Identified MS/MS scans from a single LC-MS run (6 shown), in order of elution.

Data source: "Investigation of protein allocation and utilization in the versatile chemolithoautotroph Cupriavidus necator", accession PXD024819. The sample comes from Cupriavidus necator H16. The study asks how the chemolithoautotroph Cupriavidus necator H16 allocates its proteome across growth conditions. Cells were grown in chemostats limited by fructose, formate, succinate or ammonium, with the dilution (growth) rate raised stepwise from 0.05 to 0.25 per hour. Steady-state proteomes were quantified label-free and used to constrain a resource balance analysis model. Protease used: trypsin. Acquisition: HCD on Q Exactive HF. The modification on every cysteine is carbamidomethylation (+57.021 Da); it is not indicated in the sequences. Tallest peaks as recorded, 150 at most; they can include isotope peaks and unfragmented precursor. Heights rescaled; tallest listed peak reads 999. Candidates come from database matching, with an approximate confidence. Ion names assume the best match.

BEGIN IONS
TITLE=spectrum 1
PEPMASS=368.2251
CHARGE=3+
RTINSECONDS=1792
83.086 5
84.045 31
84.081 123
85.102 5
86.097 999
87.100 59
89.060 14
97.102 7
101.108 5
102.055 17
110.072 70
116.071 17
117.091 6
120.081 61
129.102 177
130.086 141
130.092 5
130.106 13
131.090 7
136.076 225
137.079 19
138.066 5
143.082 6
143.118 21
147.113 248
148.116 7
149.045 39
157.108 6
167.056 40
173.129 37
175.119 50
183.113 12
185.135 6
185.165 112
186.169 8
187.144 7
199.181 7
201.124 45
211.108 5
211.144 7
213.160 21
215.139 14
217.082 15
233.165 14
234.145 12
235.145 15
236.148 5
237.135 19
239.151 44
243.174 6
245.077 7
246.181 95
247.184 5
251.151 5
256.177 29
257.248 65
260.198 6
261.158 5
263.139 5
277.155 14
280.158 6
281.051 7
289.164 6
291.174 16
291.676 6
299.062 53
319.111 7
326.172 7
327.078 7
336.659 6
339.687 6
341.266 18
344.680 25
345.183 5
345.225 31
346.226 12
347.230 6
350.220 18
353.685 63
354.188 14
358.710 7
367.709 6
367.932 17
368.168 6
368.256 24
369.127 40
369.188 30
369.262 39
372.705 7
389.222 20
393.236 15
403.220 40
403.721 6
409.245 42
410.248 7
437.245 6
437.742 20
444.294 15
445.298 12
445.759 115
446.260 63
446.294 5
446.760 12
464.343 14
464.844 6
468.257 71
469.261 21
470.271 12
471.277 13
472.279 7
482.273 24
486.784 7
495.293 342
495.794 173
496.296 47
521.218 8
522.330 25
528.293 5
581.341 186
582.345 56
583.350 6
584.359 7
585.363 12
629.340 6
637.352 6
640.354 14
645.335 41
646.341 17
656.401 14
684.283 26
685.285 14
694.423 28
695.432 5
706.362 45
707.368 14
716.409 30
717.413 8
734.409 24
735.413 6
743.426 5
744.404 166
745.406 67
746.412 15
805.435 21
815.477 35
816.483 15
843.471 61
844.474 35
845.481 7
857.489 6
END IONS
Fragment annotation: y1 +K (147.113), y2 +V (246.181), y3 +Y (409.245), y4 +I (522.330), y5 +D (637.352), y6 +P (734.409), y7++ +R (445.759), y8++ +V (495.293), b2 +LV (213.160), b3++ +R (185.135), b5 +PD (581.341), b5++ (291.174), b6 +I (694.423), b7 +Y (857.489), y1-H2O (129.102), y1-NH3 (130.086), y7-NH3++ (437.245), y8-NH3++ (486.784), b8-NH3++ (470.271), a2 (185.165), a3 (341.266), YV-CO internal (235.145), VR internal (256.177), YV internal (263.139), IY internal (277.155), PDI internal (326.172), RPD internal (369.188), VRPD internal (468.257), RPDI internal (482.273), imm(K-NH3) (84.081), imm(L/I) (86.097), imm(K) (101.108), imm(Y) (136.076), imm(L/I) 13C (87.100), y1-H2O 13C (130.106), y1-NH3 13C (131.090), imm(Y) 13C (137.079), y1 13C (148.116), a2 13C (186.169), YV-CO internal 13C (236.148), y2 13C (247.184), b5++ 13C (291.676), y3 13C (410.248), y7++ 13C (446.260), y7++ 13C2 (446.760), VRPD internal 13C (469.261), y8++ 13C (495.794), y8++ 13C2 (496.296), b5 13C (582.345), b5 13C2 (583.350), b6 13C (695.432), y6 13C (735.413)
First choice: LVRPDIYVK [99%]
Taxon: Cupriavidus necator

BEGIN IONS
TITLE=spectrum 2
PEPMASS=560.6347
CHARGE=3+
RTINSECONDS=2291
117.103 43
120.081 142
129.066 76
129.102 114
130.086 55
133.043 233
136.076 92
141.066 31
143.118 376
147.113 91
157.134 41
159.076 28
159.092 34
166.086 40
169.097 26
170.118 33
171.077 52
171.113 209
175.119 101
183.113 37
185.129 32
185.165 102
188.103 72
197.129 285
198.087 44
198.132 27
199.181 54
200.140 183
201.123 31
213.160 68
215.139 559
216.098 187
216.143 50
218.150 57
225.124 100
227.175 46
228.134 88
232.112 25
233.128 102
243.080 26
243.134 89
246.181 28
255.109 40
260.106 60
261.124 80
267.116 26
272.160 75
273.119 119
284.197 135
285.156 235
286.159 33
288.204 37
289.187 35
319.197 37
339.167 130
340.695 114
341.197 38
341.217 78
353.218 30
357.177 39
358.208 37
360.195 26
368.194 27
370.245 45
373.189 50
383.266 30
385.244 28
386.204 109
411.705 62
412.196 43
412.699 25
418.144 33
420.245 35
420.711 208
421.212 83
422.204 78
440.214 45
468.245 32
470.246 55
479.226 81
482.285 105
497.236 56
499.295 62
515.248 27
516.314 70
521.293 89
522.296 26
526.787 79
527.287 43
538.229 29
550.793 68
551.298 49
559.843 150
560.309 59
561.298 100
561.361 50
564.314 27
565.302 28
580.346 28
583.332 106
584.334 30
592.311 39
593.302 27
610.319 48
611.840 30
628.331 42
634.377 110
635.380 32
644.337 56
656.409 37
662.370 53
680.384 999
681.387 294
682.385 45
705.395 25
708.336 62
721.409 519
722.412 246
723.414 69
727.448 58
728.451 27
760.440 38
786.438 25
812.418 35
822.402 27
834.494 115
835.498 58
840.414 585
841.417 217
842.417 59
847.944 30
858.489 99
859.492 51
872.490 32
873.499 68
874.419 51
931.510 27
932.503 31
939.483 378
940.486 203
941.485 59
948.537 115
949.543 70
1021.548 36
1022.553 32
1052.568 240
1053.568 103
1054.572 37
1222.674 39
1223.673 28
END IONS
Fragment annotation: y1 +R (175.119), y2 +L (288.204), y4 +GH (482.285), y5 +T (583.332), y6 +P (680.384), y6++ (340.695), y7 +C (840.414), y7++ (420.711), y8 +V (939.483), y8++ (470.246), y9 +I (1052.568), y9++ (526.787), y11 +GI (1222.674), y11++ (611.840), y12++ +T (662.370), b2 +EI (243.134), b3 +N (357.177), b5 +TG (515.248), b6 +I (628.331), y7-H2O (822.402), y7-H2O++ (411.705), y7-NH3++ (412.196), b2-H2O (225.124), b3-H2O (339.167), b4-H2O (440.214), b5-H2O (497.236), b6-H2O (610.319), a2 (215.139), TG-H2O internal (141.066), TG internal (159.076), IV-CO internal (185.165), NT-CO internal (188.103), NT-H2O internal (198.087), II-CO internal (199.181), IN-CO internal (200.140), IV internal (213.160), NT internal (216.098), II internal (227.175), IN internal (228.134), VC-CO internal (232.112), NTG-H2O internal (255.109), VC internal (260.106), TGI internal (272.160), NTG internal (273.119), GII internal (284.197), IVC internal (373.189), GIIV internal (383.266), TGII internal (385.244), INTG internal (386.204), imm(C(cam)) (133.043), a2 13C (216.143), y6++ 13C (341.197), y7-NH3++ 13C (412.699), y7++ 13C (421.212), y9++ 13C (527.287), y5 13C (584.334), y6 13C (681.387), y6 13C2 (682.385), y7 13C (841.417), y7 13C2 (842.417), y8 13C (940.486), y8 13C2 (941.485), y9 13C (1053.568), y9 13C2 (1054.572), y11 13C (1223.673)
First choice: EINTGIIVCPTGHLR [99%]
Taxon: Cupriavidus necator
Another precursor seems to contribute: GLNISITTTAK/2 at m/z 559.82, with y1 (147.113), b2 (171.113), y2 (218.150), b3 (285.156), y3 (319.197), y4 (420.245), y5 (521.293), y6 (634.377), y7 (721.409), y8 (834.494), y9 (948.537)

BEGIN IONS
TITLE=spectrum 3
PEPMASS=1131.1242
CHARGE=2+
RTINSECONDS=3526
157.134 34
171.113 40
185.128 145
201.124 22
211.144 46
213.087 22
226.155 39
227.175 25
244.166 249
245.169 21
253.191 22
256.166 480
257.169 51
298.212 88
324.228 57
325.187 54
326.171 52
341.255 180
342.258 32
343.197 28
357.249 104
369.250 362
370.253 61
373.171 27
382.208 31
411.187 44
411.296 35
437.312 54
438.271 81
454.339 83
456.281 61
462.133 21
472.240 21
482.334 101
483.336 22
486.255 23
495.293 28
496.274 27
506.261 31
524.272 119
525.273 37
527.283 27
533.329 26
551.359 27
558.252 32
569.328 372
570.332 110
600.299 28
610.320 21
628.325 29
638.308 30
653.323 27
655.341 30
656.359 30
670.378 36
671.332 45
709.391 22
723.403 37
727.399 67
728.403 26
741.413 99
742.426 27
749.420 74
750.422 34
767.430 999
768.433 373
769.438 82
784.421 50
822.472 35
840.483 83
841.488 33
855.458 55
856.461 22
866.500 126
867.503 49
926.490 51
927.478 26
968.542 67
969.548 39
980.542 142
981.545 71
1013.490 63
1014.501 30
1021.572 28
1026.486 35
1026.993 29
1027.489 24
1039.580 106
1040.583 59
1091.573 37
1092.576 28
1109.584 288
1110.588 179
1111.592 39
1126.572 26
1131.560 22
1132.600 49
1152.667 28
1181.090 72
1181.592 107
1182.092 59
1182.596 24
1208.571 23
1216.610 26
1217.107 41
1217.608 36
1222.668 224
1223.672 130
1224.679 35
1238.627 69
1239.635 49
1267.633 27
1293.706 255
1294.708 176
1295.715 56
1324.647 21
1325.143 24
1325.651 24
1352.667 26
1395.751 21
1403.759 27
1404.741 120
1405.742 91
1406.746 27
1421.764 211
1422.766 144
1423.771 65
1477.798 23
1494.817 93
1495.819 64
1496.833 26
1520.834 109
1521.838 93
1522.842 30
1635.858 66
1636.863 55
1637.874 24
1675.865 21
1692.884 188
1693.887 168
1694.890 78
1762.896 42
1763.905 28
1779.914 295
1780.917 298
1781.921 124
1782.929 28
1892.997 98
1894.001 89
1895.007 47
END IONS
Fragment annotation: y2 +PK (244.166), y3 +L (357.249), y5 +PD (569.328), y6 +T (670.378), y7 +P (767.430), y8 +V (866.500), y9 +N (980.542), y10 +E (1109.584), y11 +I (1222.668), y12 +A (1293.706), y13 +Q (1421.764), y14 +V (1520.834), y15 +D (1635.858), y17 +SG (1779.914), y18 +L (1892.997), b2 +LA (185.128), b3 +A (256.166), b4 +L (369.250), b5 +L (482.334), b8 +SGD (741.413), b9 +V (840.483), b10 +Q (968.542), b11 +A (1039.580), b12 +I (1152.667), b14 +EN (1395.751), b15 +V (1494.817), y2-H2O (226.155), y7-H2O (749.420), y10-H2O (1091.573), y13-H2O (1403.759), y13-NH3 (1404.741), y17-NH3 (1762.896), b6-H2O (551.359), b8-H2O (723.403), b9-H2O (822.472), b11-H2O (1021.572), b15-NH3 (1477.798), a2 (157.134), a4 (341.255), a5 (454.339), LS internal (201.124), LP internal (211.144), PD internal (213.087), LL internal (227.175), ALL internal (298.212), PDL internal (326.171), LSGD internal (373.171), PTPD internal (411.187), PTPDL internal (524.272), y2 13C (245.169), b3 13C (257.169), a4 13C (342.258), b4 13C (370.253), b5 13C (483.336), PTPDL internal 13C (525.273), y5 13C (570.332), y7-H2O 13C (750.422), y7 13C (768.433), y7 13C2 (769.438), b9 13C (841.488), y8 13C (867.503), b10 13C (969.548), y9 13C (981.545), b11 13C (1040.583), y10-H2O 13C (1092.576), y10 13C (1110.588), y10 13C2 (1111.592), y11 13C (1223.672), y11 13C2 (1224.679), y12 13C (1294.708), y12 13C2 (1295.715), y13-NH3 13C (1405.742), y13-NH3 13C2 (1406.746), y13 13C (1422.766), y13 13C2 (1423.771), b15 13C (1495.819), b15 13C2 (1496.833), y14 13C (1521.838), y14 13C2 (1522.842), y15 13C (1636.863), y15 13C2 (1637.874), y17-NH3 13C (1763.905), y17 13C (1780.917), y17 13C2 (1781.921), y17 13C3 (1782.929), y18 13C (1894.001), y18 13C2 (1895.007)
First choice: LAALLSGDVQAIENVPTPDLPK [99%]
Taxon: Cupriavidus necator

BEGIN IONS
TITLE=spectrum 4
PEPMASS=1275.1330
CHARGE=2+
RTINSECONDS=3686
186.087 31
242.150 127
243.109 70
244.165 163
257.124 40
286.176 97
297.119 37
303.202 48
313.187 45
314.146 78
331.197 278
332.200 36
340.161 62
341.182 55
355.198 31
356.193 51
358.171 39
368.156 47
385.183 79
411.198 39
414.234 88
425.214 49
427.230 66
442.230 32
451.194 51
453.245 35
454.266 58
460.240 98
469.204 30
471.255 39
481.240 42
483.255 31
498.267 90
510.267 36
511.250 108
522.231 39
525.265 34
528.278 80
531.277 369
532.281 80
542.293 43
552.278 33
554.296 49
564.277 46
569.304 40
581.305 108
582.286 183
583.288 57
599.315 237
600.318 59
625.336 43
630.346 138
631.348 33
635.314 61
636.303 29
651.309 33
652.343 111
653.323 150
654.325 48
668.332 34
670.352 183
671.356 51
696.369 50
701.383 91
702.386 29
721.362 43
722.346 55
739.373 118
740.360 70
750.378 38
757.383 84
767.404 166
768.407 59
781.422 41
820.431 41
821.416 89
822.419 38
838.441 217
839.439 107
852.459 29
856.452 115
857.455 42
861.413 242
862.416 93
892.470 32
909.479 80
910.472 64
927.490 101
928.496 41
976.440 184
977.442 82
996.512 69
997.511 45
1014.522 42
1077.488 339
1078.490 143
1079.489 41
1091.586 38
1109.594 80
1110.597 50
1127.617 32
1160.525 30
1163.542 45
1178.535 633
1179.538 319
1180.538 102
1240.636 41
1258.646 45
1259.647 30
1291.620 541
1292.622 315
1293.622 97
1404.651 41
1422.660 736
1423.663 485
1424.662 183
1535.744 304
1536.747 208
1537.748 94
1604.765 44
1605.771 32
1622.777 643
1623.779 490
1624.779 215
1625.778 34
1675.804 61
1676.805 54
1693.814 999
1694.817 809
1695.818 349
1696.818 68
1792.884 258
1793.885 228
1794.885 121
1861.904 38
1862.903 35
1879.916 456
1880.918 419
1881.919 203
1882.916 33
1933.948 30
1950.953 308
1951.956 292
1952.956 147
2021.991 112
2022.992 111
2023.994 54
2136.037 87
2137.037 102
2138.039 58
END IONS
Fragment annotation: y2 +PK (244.165), y3 +S (331.197), y4 +E (460.240), y5 +A (531.277), y6 +V (630.346), y7 +A (701.383), y8 +C (861.413), y9 +D (976.440), y10 +T (1077.488), y11 +T (1178.535), y12 +L (1291.620), y13 +M (1422.660), y14 +L (1535.744), y15 +S (1622.777), y16 +A (1693.814), y17 +V (1792.884), y18 +S (1879.916), y19 +A (1950.953), y20 +A (2021.991), y21 +N (2136.037), b3 +TAL (286.176), b4 +Q (414.234), b5 +N (528.278), b6 +A (599.315), b7 +A (670.352), b8 +S (757.383), b9 +V (856.452), b10 +A (927.490), b11 +S (1014.522), b13 +LM (1258.646), y3-H2O (313.187), y4-H2O (442.230), y11-H2O (1160.525), y13-H2O (1404.651), y15-H2O (1604.765), y16-H2O (1675.804), y18-H2O (1861.904), b5-H2O (510.267), b5-NH3 (511.250), b6-H2O (581.305), b6-NH3 (582.286), b7-H2O (652.343), b7-NH3 (653.323), b8-H2O (739.373), b8-NH3 (740.360), b9-H2O (838.441), b10-H2O (909.479), b11-H2O (996.512), b12-H2O (1109.594), b13-H2O (1240.636), NA internal (186.087), LQ internal (242.150), QN internal (243.109), NAA internal (257.124), QNA internal (314.146), LQN internal (356.193), QNAA internal (385.183), ALQN internal (427.230), y3 13C (332.200), y5 13C (532.281), b6-NH3 13C (583.288), b6 13C (600.318), y6 13C (631.348), b7-NH3 13C (654.325), b7 13C (671.356), y7 13C (702.386), b9-H2O 13C (839.439), b9 13C (857.455), y8 13C (862.416), b10 13C (928.496), y9 13C (977.442), b11-H2O 13C (997.511), y10 13C (1078.490), y10 13C2 (1079.489), b12-H2O 13C (1110.597), y11 13C (1179.538), y11 13C2 (1180.538), b13 13C (1259.647), y12 13C (1292.622), y12 13C2 (1293.622), y13 13C (1423.663), y13 13C2 (1424.662), y14 13C (1536.747), y14 13C2 (1537.748), y15-H2O 13C (1605.771), y15 13C (1623.779), y15 13C2 (1624.779), y15 13C3 (1625.778), y16-H2O 13C (1676.805), y16 13C (1694.817), y16 13C2 (1695.818), y16 13C3 (1696.818), y17 13C (1793.885), y17 13C2 (1794.885), y18-H2O 13C (1862.903), y18 13C (1880.918), y18 13C2 (1881.919), y18 13C3 (1882.916), y19 13C (1951.956), y19 13C2 (1952.956), y20 13C (2022.992), y20 13C2 (2023.994), y21 13C (2137.037), y21 13C2 (2138.039)
First choice: TALQNAASVASLMLTTDCAVAESPK [99%]
Taxon: Cupriavidus necator

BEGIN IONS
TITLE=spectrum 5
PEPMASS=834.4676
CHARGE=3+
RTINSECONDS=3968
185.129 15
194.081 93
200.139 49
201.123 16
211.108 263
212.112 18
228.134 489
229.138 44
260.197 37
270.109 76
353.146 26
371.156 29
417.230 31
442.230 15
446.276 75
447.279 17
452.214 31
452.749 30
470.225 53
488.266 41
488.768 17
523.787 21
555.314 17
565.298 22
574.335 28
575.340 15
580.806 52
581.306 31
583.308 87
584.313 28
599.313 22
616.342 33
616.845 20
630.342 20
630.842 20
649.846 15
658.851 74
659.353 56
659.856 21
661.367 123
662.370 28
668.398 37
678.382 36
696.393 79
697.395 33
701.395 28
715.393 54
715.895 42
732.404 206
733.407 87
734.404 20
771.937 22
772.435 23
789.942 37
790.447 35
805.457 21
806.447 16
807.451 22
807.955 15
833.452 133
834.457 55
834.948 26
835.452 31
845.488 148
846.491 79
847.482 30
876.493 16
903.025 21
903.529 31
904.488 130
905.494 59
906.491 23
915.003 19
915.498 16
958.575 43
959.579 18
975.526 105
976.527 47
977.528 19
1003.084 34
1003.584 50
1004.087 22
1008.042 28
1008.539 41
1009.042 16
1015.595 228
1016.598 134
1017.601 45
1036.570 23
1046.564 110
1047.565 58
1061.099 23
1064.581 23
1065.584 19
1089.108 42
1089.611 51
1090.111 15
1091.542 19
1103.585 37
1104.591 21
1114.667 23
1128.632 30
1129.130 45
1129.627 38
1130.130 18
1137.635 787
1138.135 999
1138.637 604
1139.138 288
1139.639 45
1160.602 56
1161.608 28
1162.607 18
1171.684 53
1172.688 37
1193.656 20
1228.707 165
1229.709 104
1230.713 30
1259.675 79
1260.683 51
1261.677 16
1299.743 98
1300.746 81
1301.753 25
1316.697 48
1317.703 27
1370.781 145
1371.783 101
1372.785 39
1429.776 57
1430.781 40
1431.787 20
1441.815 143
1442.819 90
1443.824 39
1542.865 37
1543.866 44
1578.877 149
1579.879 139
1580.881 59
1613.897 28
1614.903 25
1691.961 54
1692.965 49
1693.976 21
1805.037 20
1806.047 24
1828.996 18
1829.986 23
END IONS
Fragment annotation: y2 +LK (260.197), y3 +W (446.276), y4 +Q (574.335), y5 +S (661.367), y6 +A (732.404), y7 +I (845.488), y8 +L (958.575), y9 +G (1015.595), y10 +V (1114.667), y11 +G (1171.684), y12 +G (1228.707), y13 +A (1299.743), y14 +A (1370.781), y15 +A (1441.815), y16 +H (1578.877), y16++ (789.942), y17 +L (1691.961), y18 +L (1805.037), y18++ (903.025), y20++ +TV (1003.084), y22++ +GD (1089.108), y23++ +P (1137.635), b2 +VQ (228.134), y23-H2O++ (1128.632), b2-NH3 (211.108), b19-H2O++ (876.493), a2 (200.139), IA internal (185.129), TV internal (201.123), PGD internal (270.109), PGDT internal (371.156), PGDTV internal (470.225), PGDTVL internal (583.308), b2-NH3 13C (212.112), b2 13C (229.138), y3 13C (447.279), y4 13C (575.340), PGDTVL internal 13C (584.313), y5 13C (662.370), y6 13C (733.407), y6 13C2 (734.404), y16++ 13C (790.447), y7 13C (846.491), y18++ 13C (903.529), y8 13C (959.579), y20++ 13C (1003.584), y20++ 13C2 (1004.087), y9 13C (1016.598), y9 13C2 (1017.601), y22++ 13C (1089.611), y22++ 13C2 (1090.111), y23-H2O++ 13C (1129.130), y23-H2O++ 13C2 (1129.627), y23-H2O++ 13C3 (1130.130), y23++ 13C (1138.135), y23++ 13C2 (1138.637), y23++ 13C3 (1139.138), y11 13C (1172.688), y12 13C (1229.709), y12 13C2 (1230.713), y13 13C (1300.746), y13 13C2 (1301.753), y14 13C (1371.783), y14 13C2 (1372.785), y15 13C (1442.819), y15 13C2 (1443.824), y16 13C (1579.879), y16 13C2 (1580.881), y17 13C (1692.965), y17 13C2 (1693.976), y18 13C (1806.047)
First choice: VQPGDTVLLHAAAGGVGLIASQWLK [99%]
Taxon: Cupriavidus necator

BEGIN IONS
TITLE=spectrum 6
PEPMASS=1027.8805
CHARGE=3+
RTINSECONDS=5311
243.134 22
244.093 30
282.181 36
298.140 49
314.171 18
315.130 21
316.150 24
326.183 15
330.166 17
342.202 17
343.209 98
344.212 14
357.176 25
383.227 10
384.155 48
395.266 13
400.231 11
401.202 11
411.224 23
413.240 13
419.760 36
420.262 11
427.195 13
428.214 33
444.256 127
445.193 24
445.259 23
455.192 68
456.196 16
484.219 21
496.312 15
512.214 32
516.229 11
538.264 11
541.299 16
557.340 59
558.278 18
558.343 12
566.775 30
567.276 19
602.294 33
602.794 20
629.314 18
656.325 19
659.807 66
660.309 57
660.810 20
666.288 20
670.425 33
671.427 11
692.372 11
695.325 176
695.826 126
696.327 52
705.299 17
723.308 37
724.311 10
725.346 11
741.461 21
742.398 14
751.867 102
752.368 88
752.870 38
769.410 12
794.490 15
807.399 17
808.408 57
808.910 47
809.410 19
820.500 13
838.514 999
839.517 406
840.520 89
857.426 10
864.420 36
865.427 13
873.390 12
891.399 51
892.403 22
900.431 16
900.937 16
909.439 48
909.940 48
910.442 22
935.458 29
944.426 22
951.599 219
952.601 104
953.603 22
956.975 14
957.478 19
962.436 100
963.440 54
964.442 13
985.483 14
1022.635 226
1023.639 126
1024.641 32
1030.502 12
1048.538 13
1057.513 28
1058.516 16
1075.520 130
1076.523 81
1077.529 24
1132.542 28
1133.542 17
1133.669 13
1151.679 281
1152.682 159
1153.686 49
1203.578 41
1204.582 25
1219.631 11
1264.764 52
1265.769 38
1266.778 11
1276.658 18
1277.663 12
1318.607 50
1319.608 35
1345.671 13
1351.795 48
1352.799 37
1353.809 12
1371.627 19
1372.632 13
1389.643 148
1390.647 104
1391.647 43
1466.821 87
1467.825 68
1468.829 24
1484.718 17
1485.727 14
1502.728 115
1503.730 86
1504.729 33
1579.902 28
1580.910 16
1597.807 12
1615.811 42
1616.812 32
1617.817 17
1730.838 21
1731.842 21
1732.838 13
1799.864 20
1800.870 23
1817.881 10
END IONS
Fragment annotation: y3 +PAR (343.209), y4 +T (444.256), y5 +L (557.340), y6 +L (670.425), y7 +A (741.461), y8 +P (838.514), y8++ (419.760), y9 +L (951.599), y10 +A (1022.635), y11 +E (1151.679), y12 +L (1264.764), y13 +S (1351.795), y14 +D (1466.821), y15 +L (1579.902), b3 +YGY (384.155), b4 +A (455.192), b5 +G (512.214), b7 +PG (666.288), b8 +G (723.308), b10 +PA (891.399), b11 +A (962.436), b12 +L (1075.520), b13 +G (1132.542), b14 +A (1203.578), b15 +D (1318.607), b16 +A (1389.643), b17 +L (1502.728), b18 +L (1615.811), b19 +D (1730.838), b20 +S (1817.881), y3-NH3 (326.183), y8-H2O (820.500), y11-H2O (1133.669), b8-H2O (705.299), b10-H2O (873.390), b11-H2O (944.426), b12-H2O (1057.513), b16-H2O (1371.627), b17-H2O (1484.718), b18-H2O (1597.807), b20-H2O (1799.864), a4 (427.195), a5 (484.219), LE internal (243.134), GAD internal (244.093), ALP internal (282.181), LDS-H2O internal (298.140), LEA internal (314.171), GADA internal (315.130), LDS internal (316.150), SLE internal (330.166), LLD internal (342.202), LGAD internal (357.176), LTPA internal (383.227), LPAL internal (395.266), SLEA internal (401.202), EALP internal (411.224), DALL internal (413.240), DSLE internal (445.193), PALLT internal (496.312), y3 13C (344.212), y8++ 13C (420.262), y4 13C (445.259), b4 13C (456.196), y5 13C (558.343), y6 13C (671.427), b8 13C (724.311), y8 13C (839.517), y8 13C2 (840.520), b10 13C (892.403), y9 13C (952.601), y9 13C2 (953.603), b11 13C (963.440), b11 13C2 (964.442), y10 13C (1023.639), y10 13C2 (1024.641), b12-H2O 13C (1058.516), b12 13C (1076.523), b12 13C2 (1077.529), b13 13C (1133.542), y11 13C (1152.682), y11 13C2 (1153.686), b14 13C (1204.582), y12 13C (1265.769), y12 13C2 (1266.778), b15 13C (1319.608), y13 13C (1352.799), y13 13C2 (1353.809), b16-H2O 13C (1372.632), b16 13C (1390.647), b16 13C2 (1391.647), y14 13C (1467.825), y14 13C2 (1468.829), b17-H2O 13C (1485.727), b17 13C (1503.730), b17 13C2 (1504.729), y15 13C (1580.910), b18 13C (1616.812), b18 13C2 (1617.817), b19 13C (1731.842), b19 13C2 (1732.838), b20-H2O 13C (1800.870)
First choice: YGYAGPGGPAALGADALLDSLEALPALLTPAR [98%]
Taxon: Cupriavidus necator